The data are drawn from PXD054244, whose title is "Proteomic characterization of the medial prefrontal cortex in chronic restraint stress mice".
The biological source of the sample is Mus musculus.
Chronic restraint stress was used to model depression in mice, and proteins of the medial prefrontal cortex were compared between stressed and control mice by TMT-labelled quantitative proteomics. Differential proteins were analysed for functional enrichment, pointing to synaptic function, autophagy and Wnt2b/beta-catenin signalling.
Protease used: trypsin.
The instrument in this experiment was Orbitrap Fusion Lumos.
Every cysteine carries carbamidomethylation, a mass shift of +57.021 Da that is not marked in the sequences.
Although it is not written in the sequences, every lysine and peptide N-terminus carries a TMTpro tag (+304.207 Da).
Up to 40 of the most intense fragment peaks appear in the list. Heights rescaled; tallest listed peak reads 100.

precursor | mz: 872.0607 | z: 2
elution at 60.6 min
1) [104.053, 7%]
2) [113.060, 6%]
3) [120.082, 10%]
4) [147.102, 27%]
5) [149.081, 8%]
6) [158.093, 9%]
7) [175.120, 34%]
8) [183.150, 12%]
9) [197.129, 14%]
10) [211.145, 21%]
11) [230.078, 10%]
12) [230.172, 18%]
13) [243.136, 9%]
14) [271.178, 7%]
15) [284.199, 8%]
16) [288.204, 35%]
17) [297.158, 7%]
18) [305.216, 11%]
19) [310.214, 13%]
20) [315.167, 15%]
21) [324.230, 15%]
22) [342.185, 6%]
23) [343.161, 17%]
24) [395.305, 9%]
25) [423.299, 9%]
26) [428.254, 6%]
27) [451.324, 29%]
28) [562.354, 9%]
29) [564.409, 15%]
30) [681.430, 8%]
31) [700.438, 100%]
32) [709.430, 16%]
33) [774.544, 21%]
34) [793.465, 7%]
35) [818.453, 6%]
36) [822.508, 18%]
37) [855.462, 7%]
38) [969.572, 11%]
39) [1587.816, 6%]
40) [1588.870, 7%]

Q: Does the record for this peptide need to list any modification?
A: Negative.

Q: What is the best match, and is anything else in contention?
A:
1) GLSFLFPLLK - 0.99

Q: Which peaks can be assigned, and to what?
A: 120.082 immonium F | 305.216 whole tag | 324.230 internal PLL | 451.324 y1 | 562.354 b3 | 564.409 y2 | 681.430 a4 | 709.430 b4 | 774.544 y4 | 822.508 b5 | 969.572 b6

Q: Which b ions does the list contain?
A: b3, b4, b5 and b6.

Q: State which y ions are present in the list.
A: y1, y2 and y4.

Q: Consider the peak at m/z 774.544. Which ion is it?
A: The peak at m/z 774.544 comes from y4, that is, the last 4 residues (PLLK), charge 1+.

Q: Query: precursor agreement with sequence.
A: The calculated m/z comes out at 872.0569, for an error of +4.4 ppm.